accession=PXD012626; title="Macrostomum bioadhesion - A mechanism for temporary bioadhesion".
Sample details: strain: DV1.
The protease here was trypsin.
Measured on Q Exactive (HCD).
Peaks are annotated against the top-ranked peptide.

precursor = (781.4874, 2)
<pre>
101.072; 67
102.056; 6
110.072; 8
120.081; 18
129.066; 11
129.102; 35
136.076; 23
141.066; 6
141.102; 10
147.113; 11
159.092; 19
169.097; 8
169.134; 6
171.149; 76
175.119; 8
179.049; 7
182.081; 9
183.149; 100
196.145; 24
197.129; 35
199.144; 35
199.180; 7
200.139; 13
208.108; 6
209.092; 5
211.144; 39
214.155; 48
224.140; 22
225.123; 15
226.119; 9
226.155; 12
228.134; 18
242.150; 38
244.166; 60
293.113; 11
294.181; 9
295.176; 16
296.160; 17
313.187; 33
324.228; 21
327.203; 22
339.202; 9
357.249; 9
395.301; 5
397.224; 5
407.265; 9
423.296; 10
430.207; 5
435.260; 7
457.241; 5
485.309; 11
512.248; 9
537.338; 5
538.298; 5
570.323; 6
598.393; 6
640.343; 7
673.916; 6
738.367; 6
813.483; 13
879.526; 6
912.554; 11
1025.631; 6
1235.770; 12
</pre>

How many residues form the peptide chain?
Peptide length = 15 residues.

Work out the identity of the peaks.
171.149 a2, 101.072 imm(Q), 244.166 y2, 242.150 int(LGA), 199.144 b2, 129.102 y1-H2O, 327.203 b3, 324.228 int(PIL), 813.483 y8, 1235.770 y12, 226.155 y2-H2O, 147.113 y1, 912.554 y9, 485.309 y5, 423.296 int(PILV), 357.249 y3, 339.202 int(QPI), 1025.631 y10, 598.393 y6, 537.338 b5

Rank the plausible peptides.
VVQPILVNTLGALPK
Confidence in the match: secure